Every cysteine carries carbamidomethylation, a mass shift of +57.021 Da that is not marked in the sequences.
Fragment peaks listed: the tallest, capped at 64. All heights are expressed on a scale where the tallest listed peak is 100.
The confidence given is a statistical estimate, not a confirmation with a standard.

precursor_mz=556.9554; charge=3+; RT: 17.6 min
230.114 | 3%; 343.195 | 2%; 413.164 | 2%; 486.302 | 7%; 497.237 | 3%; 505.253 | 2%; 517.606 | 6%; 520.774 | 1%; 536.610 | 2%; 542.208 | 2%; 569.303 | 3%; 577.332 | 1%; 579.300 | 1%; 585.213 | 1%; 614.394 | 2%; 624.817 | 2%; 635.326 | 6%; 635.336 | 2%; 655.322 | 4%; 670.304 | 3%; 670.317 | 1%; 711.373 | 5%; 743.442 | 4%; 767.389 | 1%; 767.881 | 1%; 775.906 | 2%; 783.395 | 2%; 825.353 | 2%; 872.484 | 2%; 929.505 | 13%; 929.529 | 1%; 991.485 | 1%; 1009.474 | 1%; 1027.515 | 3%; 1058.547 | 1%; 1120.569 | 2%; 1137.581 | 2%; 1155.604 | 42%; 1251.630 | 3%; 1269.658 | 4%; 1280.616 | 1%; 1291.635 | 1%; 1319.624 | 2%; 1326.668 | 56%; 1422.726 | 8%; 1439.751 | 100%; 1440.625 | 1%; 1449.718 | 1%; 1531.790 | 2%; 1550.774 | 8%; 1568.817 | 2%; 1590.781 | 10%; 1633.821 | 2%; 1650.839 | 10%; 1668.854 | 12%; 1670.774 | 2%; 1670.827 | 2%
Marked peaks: 1439.751 [y13+], 1326.668 [y12+], 1155.604 [y10+], 929.505 [y8+], 1668.854 [p+], 1550.774 [y14-NH3+], 1422.726 [y13-NH3+], 486.302 [y4+], 635.326 [y11++], 711.373 [y13-H2O++], 655.322 [y12-NH3++], 743.442 [y6+], 1251.630 [y11-H2O+], 670.304 [int PEGEEK], 230.114 [b2+], 569.303 [y10-H2O++], 497.237 [b5-NH3+], 343.195 [b3+], 614.394 [y5+], 413.164 [int PEGE], 872.484 [y7+], 542.208 [int PEGEE], 1137.581 [y10-H2O+], 1280.616 [b12+], 1058.547 [y9+], 520.774 [y9-H2O++]
Ranked matches:
- TQIGNPEGEEKPNKK - 0.99
PTMs: none
Theoretical neutral mass: 1667.8479 Da
Error: -2.1 ppm
Share of listed intensity explained: 80%
Precursor neutral mass: 1667.844 Da

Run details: The sample derives from Chryseobacterium nematophagum. Sample details: material: culture supernatant (secreted proteins); genotype: wild type; time: overnight culture; extract: TCA precipitation. The digesting enzyme was trypsin. The measurements were made on timsTOF HT.